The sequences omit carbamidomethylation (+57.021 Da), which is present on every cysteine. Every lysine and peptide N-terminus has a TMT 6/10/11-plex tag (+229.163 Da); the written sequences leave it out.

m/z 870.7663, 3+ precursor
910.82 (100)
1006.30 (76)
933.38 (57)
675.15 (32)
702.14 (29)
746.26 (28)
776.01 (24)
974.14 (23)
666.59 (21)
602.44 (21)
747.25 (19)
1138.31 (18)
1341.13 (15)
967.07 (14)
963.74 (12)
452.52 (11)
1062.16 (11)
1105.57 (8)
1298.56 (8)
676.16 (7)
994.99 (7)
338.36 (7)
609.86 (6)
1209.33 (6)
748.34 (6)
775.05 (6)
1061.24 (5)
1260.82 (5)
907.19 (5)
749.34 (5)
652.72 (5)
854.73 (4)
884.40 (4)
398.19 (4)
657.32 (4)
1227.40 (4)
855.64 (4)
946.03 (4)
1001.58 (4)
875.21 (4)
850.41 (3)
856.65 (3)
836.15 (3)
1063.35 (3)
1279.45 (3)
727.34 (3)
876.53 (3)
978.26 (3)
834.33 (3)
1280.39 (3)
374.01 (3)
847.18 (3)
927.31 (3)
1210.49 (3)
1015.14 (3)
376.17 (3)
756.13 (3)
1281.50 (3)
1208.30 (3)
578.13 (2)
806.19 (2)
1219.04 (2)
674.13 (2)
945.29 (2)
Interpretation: RCELDEEGIAFWEPPTYIR - high
Formula: C115[13C]4H177N28[15N]O35S
Mass error: -0.6 ppm
Share of listed intensity explained: 26%
Bond coverage: 5 of 18
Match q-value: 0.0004
Protein: Adhesion G protein-coupled receptor B1 (Adgrb1, Q3UHD1)
Residues: 615-633
Neutral mass: 2609.277 Da
Assignments: y6+ 746.26, b3+ 675.15, b5++ 452.52, b9++ 666.59, b10++ 702.14, b13++ 933.38, b3+ 13C 676.16

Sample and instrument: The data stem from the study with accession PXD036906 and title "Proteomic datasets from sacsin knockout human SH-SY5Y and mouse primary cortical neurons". The sample derives from Mus musculus. The protein sample was treated with trypsin for digestion. Fragmentation: CID. The fragment scans are low resolution (about ±0.5 m/z).